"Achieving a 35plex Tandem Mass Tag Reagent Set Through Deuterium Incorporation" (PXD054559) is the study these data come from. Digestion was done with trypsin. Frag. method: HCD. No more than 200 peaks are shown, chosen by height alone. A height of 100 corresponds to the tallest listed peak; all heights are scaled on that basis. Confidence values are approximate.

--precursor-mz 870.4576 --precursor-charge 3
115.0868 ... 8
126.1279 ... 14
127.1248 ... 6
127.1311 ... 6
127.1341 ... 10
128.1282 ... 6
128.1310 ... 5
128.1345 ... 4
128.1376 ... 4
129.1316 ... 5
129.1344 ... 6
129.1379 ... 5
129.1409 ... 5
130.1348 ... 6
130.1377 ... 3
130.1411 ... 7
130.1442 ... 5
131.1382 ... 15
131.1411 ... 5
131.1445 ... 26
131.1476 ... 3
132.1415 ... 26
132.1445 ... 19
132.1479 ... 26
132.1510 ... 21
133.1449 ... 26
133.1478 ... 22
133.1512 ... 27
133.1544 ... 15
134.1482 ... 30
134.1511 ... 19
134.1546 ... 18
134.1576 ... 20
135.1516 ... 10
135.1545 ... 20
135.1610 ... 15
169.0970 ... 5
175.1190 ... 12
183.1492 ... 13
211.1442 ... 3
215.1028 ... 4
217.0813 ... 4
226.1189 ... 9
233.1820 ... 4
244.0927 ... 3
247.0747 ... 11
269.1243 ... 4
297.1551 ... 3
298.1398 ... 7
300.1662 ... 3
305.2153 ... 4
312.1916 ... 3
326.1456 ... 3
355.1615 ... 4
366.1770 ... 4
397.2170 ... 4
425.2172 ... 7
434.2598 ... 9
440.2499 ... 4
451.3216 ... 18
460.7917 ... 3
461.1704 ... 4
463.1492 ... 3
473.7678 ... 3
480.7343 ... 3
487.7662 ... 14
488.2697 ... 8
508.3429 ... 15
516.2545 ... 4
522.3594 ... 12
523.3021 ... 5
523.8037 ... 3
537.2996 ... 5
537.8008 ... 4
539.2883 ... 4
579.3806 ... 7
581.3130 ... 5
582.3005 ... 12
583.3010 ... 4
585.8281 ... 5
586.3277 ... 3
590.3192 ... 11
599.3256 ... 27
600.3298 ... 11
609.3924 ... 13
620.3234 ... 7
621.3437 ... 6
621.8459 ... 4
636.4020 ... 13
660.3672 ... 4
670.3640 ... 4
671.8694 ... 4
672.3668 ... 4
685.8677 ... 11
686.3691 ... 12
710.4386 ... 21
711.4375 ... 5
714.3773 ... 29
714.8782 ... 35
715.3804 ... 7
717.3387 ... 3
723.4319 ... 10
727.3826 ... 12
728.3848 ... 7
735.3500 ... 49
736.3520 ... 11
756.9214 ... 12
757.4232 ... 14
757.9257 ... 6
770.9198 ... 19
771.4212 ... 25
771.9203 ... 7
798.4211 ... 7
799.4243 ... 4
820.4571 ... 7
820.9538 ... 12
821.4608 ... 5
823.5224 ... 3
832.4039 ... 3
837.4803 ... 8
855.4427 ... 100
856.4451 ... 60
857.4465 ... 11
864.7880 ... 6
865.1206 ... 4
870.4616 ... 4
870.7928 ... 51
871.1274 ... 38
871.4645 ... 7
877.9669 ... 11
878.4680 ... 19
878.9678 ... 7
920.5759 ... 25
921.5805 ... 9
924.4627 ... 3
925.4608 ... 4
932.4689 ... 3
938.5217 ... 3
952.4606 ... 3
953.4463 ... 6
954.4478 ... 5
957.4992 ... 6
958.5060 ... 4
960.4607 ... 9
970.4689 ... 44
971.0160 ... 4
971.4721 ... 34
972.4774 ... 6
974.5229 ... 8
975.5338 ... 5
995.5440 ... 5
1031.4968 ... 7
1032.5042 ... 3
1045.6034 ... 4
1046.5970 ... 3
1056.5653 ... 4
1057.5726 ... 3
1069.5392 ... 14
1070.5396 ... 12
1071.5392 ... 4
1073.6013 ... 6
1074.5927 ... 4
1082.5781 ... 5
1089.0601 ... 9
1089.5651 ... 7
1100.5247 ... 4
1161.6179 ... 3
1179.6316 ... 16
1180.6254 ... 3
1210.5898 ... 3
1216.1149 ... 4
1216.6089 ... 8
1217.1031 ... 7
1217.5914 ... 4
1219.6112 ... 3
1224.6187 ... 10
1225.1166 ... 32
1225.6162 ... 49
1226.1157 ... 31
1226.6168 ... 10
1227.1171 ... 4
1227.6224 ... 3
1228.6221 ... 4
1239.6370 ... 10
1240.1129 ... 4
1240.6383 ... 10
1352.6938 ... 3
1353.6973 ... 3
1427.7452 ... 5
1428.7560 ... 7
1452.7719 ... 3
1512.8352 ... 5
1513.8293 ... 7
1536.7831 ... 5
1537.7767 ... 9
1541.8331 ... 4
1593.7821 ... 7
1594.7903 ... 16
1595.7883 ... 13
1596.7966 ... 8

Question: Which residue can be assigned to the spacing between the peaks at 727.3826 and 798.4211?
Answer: Gap 71.0385: alanine (A), residue mass 71.0371.

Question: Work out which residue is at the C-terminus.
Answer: It is arginine (R).

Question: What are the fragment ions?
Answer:
ion	m/z
y1	175.12
y7	599.33
y7++	300.17
y8	670.36
y9	727.38
y10	798.42
y11	855.44
y12	970.47
y13	1069.54
y15	1239.64
y15++	620.32
y18	1536.78
b1	434.26
b6	974.52
b6++	487.77
b7	1073.60
b7++	537.30
b8++	585.83
b9++	621.34
b10++	685.87
b11	1427.75
b11++	714.38
b12++	770.92
b13++	820.46
b14++	877.97
y7-NH3	582.30
y12-NH3	953.45
b3-NH3	660.37
b4-NH3	757.42
b6-NH3	957.50
b7-NH3	1056.57
a7	1045.60
prec-NH3+++	864.79
prec+++	870.46
internal GAP	226.12
internal N(+0.98)GA	244.09
internal PGGG	269.12
internal AGAP	297.16
internal PAE	298.14
internal PGGGG	326.15
internal PAEG	355.16
internal PGGGGV	425.22
whole tag	305.22
reporter	126.13
reporter	127.12
reporter	127.13
reporter	127.13
reporter	128.13
reporter	128.13
reporter	128.13
reporter	128.14
reporter	129.13
reporter	129.13
reporter	129.14
reporter	129.14
reporter	130.13
reporter	130.14
reporter	130.14
reporter	130.14
reporter	131.14
reporter	131.14
reporter	131.14
reporter	131.15
reporter	132.14
reporter	132.14
reporter	132.15
reporter	132.15
reporter	133.14
reporter	133.15
reporter	133.15
reporter	133.15
reporter	134.15
reporter	134.15
reporter	134.15
reporter	134.16
reporter	135.15
reporter	135.15
reporter	135.16
b6++ M+1	488.27
b7++ M+1	537.80
y7-NH3 M+1	583.30
b8++ M+1	586.33
y7 M+1	600.33
b9++ M+1	621.85
b10++ M+1	686.37
b11++ M+1	714.88
b11++ M+2	715.38
y9 M+1	728.38
b12++ M+1	771.42
b12++ M+2	771.92
y10 M+1	799.42
b13++ M+1	820.95
b13++ M+2	821.46
y11 M+1	856.45
y11 M+2	857.45
prec-NH3+++ M+1	865.12
b14++ M+1	878.47
b14++ M+2	878.97
y12-NH3 M+1	954.45
b6-NH3 M+1	958.51
y12 M+1	971.47
y12 M+2	972.48
b6 M+1	975.53
b7-NH3 M+1	1057.57
y13 M+1	1070.54
y13 M+2	1071.54
y15 M+1	1240.64
b11 M+1	1428.76
y18 M+1	1537.78

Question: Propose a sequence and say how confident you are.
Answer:
#1 (+304.21)-ESRPAEVPAEGLVN(+0.98)GAGAPGGGGVR	confident

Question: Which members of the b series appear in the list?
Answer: b1, b6, b7, b8, b9, b10, b11, b12, b13 and b14.